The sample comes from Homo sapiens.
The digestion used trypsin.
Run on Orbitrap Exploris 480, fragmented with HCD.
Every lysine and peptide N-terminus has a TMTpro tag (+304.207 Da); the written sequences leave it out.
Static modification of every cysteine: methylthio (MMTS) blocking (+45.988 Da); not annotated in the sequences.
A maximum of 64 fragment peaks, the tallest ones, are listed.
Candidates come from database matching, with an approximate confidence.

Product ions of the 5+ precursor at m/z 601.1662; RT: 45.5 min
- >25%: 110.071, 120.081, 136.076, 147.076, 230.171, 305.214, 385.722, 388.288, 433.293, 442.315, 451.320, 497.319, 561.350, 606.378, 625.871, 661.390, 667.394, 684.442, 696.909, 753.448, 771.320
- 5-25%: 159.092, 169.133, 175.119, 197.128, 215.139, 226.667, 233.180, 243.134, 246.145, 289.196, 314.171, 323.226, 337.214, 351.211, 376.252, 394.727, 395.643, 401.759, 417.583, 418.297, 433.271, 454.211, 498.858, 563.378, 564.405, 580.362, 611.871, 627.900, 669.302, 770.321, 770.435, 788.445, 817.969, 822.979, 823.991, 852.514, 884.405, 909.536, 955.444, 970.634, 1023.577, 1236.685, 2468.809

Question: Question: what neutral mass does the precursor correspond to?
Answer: Computed: 3000.795 Da. Method: (m/z − 1.00728) × 5.

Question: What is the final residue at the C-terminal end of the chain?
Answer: K, lysine.

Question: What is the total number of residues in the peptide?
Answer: 15 residues.

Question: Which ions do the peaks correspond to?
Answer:
- 451.320: y1 +K
- 442.315: y2^2 +K
- 498.858: y3^2 +L
- 563.378: y4^2 +E
- 627.900: y5^2 +E
- 684.442: y6^2 +L
- 433.271: b1 +Q
- 433.293: b2^2 +K
- 497.319: b3^2 +Q
- 561.350: b4^2 +Q
- 625.871: b5^2 +E
- 661.390: b6^2 +A
- 696.909: b7^2 +A
- 753.448: b8^2 +L
- 817.969: b9^2 +E
- 314.171: ALE internal
- 305.214: cleaved tag

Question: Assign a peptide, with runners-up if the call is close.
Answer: {"QKQQEAALELEELKK": "99%"}